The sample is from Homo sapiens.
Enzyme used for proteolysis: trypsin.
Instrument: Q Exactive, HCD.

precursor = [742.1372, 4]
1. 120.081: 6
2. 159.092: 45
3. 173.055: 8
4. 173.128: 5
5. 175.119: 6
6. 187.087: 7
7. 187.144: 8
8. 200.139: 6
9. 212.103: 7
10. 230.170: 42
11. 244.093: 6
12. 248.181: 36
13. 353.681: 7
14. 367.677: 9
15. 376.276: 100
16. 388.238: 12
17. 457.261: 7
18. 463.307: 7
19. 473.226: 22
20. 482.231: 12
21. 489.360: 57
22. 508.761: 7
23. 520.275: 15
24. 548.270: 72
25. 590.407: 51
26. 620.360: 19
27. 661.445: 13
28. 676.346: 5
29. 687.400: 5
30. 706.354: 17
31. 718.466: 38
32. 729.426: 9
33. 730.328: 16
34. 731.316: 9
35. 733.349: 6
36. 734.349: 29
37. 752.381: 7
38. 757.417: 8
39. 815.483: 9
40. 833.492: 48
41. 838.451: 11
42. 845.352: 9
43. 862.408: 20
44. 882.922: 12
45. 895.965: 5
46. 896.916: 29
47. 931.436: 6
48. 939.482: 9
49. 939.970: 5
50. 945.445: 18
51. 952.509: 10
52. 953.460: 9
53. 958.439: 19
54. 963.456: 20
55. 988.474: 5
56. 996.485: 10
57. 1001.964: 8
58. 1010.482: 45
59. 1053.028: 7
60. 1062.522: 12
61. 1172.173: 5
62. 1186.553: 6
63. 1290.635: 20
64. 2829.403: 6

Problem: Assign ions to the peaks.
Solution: y1 at 376.276, y2 at 489.360, y3 at 590.407, y4 at 661.445, y5 at 718.466, y6 at 833.492, y13(2+) at 838.451, y14(2+) at 895.965, y15(2+) at 952.509, b2 at 388.238, b3 at 548.270, b4 at 734.349, b5 at 862.408, b6 at 963.456, b7 at 1062.522, b9 at 1290.635, b11(2+) at 752.381, b13(2+) at 896.916, b14(2+) at 953.460, b15(2+) at 1010.482, y6-H2O at 815.483, b6-H2O at 945.445, b15-NH3(2+) at 1001.964, a3 at 520.275, a4 at 706.354, int(DG) at 173.055, int(N[Deamidated]GA) at 244.093, W immonium at 159.092, whole tag at 230.170

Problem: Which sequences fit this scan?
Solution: [TMT6plex]-GTC[Carbamidomethyl]WQTVIDGRC[Carbamidomethyl]EININ[Deamidated]GATLK[TMT6plex]
Match confidence: near certain, 99%
Competing matches: none in contention

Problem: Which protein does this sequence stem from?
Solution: Fibrillin-1 (FBN1, P35555), residues 851 to 872.

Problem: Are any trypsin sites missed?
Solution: Yes: after R11 (1 in all).

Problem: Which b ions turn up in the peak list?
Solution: b2, b3, b4, b5, b6, b7, b9, b11, b13, b14 and b15.

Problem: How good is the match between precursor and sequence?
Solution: From the calculated m/z, 742.1374, an error of -0.2 ppm follows.